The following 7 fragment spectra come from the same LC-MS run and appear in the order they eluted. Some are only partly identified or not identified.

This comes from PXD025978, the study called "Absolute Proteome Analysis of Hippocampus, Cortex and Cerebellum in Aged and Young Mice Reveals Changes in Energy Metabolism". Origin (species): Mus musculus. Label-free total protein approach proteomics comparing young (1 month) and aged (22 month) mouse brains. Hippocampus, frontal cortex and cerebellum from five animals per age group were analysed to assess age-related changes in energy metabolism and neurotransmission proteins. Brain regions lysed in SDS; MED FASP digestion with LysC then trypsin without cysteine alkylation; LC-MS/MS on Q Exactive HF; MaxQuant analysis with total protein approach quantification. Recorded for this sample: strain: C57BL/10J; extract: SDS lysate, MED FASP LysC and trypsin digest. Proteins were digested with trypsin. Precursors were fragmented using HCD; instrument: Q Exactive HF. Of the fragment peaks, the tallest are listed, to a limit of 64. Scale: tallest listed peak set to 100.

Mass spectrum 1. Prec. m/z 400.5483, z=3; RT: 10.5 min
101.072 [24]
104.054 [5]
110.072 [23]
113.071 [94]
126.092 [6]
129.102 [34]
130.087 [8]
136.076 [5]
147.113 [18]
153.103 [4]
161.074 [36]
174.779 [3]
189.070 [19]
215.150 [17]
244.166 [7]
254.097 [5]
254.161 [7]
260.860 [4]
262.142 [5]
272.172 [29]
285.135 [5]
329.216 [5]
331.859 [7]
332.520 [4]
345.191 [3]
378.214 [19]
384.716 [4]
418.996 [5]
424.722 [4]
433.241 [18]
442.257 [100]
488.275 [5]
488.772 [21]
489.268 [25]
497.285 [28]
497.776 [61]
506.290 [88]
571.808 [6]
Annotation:
mz,ion
147.11,y1 +K
244.17,y2 +P
329.22,y5 2+ +RTR
442.26,y7 2+ +PE
506.29,y8 2+ +Q
571.81,y9 2+ +M
189.07,b2 +GM
129.10,y1-H2O
130.09,y1-NH3
497.29,y8-H2O 2+
497.78,y8-NH3 2+
161.07,a2
254.16,int(RP)
101.07,imm Q
104.05,imm M
Possible identities:
* GMQPERTRPK - 90%
Modifications: none; Bonds covered: 6 of 9; Organism: Mus musculus; Precursor neutral mass: 1198.623 Da

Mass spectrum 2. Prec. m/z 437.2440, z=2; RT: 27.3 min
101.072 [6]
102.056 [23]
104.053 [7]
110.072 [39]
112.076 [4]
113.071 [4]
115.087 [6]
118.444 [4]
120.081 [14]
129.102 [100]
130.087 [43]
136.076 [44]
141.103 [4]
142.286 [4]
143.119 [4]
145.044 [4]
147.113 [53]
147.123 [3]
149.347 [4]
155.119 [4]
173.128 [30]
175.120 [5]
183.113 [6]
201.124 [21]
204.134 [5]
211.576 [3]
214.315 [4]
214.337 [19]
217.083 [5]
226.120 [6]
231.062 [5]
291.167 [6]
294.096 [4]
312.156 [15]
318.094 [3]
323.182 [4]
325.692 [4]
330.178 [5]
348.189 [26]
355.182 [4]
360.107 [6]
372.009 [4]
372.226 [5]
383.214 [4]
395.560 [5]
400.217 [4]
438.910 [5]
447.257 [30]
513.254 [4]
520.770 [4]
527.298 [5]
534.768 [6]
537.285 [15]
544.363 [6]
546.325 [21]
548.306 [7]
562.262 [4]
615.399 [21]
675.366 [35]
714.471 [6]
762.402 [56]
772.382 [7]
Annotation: none
Possible identities: not identified
Precursor neutral mass: 872.473 Da

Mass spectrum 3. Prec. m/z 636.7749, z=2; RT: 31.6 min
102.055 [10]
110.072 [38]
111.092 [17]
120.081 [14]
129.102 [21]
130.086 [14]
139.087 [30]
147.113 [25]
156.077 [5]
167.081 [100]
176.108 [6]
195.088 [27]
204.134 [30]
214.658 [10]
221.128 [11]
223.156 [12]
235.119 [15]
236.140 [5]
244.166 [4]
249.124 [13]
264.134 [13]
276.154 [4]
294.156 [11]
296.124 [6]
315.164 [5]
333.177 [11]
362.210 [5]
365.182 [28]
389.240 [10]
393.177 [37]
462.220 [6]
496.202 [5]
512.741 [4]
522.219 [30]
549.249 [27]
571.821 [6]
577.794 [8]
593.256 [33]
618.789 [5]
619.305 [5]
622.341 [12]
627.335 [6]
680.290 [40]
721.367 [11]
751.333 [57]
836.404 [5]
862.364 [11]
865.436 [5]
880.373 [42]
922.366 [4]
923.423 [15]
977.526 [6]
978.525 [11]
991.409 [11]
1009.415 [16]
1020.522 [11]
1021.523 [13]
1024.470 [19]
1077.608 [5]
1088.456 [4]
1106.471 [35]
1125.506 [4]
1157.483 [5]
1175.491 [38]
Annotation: none
Possible identities: not identified
Precursor neutral mass: 1271.535 Da

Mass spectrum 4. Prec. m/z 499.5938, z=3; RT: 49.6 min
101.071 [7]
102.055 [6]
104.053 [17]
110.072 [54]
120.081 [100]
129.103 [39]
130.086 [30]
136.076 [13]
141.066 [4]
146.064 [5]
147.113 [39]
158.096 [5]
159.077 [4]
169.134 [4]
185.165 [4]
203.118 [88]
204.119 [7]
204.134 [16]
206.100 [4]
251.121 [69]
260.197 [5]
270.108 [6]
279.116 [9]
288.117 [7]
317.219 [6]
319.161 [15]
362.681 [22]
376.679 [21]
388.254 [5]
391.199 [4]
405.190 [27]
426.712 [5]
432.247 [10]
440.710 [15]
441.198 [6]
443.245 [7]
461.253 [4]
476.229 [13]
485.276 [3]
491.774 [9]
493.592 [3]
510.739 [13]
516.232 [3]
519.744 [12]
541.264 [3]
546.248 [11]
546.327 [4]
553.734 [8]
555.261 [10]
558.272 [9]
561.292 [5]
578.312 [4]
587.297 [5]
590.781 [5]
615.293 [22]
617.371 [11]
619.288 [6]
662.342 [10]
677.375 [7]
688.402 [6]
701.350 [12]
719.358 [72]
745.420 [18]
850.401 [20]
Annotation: none
Possible identities: not identified
Precursor neutral mass: 1495.760 Da

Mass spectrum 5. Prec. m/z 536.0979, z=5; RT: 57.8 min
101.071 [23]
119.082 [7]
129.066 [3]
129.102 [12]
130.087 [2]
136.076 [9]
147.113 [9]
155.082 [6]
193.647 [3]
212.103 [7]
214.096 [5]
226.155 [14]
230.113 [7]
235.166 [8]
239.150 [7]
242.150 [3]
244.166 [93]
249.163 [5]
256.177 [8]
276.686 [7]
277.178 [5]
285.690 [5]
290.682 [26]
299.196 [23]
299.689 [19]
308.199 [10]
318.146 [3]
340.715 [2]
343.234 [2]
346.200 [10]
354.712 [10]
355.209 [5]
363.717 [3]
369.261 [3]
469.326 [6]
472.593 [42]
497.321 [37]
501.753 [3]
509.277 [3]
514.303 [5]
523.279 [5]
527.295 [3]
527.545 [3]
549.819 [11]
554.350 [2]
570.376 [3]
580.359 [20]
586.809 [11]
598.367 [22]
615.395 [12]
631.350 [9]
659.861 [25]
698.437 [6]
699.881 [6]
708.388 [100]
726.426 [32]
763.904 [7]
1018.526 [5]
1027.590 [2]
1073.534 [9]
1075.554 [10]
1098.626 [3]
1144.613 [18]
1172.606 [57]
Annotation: none
Possible identities: unknown
Precursor neutral mass: 2675.453 Da
Several fragments fit a peptide of similar m/z: VRIQTQPGYANTLREAVPK [z=4] - y1 147.11, y2 244.17, b2 256.18, y3 343.23, b3 369.26, b4 497.32, b5 598.37, b6 726.43, y9 1027.59, y10 1098.63

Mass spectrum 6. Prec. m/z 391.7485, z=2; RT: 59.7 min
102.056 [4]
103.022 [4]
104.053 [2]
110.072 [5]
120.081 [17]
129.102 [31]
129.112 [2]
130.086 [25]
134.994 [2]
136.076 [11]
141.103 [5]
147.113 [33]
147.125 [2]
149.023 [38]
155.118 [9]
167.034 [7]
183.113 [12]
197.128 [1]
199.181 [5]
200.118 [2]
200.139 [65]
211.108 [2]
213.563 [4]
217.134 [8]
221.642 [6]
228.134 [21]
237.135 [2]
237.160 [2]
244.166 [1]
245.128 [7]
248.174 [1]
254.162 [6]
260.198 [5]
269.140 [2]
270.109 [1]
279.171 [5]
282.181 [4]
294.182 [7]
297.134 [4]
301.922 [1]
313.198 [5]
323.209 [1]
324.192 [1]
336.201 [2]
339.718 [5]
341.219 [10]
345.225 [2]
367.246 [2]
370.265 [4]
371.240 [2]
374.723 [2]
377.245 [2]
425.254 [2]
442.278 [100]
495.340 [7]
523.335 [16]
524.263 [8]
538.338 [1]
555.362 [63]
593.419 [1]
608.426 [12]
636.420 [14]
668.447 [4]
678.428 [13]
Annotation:
mz,ion
371.24,y3 +PVR
442.28,y4 +A
221.64,y4 2+
555.36,y5 +L
668.45,y6 +I
228.13,b2 +NI
341.22,b3 +L
425.25,y4-NH3
538.34,y5-NH3
211.11,b2-NH3
323.21,b3-H2O
324.19,b3-NH3
200.14,a2
197.13,int(PV)
282.18,int(LAP)
129.11,imm R
Possible identities:
* NILAPVR - 45%
Precursor neutral mass: 781.482 Da

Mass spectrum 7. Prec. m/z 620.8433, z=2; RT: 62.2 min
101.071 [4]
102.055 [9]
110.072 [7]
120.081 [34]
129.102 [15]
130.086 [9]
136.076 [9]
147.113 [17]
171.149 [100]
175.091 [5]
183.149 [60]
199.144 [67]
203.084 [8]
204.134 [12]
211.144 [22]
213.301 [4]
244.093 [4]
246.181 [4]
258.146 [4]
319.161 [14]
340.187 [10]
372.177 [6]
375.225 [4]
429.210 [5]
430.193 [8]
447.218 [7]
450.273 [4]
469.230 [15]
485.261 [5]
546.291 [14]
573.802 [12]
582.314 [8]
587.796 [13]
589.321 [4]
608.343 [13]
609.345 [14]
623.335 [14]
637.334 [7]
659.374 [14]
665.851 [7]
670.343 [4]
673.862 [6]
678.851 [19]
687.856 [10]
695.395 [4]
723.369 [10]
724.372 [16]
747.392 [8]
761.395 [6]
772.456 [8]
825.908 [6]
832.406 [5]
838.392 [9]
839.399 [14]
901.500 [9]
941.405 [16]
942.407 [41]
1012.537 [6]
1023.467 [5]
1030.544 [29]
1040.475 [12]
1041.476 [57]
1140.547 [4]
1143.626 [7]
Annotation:
mz,ion
147.11,y1 +K
659.37,y6
772.46,y7 +L
901.50,y8 +E
1030.54,y9 +E
211.14,b2 +LP
340.19,b3 +E
469.23,b4 +E
582.31,b5 +L
129.10,y1-H2O
130.09,y1-NH3
1012.54,y9-H2O
183.15,a2
372.18,int(EEL)
101.07,imm Q
102.06,imm E
Possible identities:
* LPEELQSLSPK - 50%
Precursor neutral mass: 1239.672 Da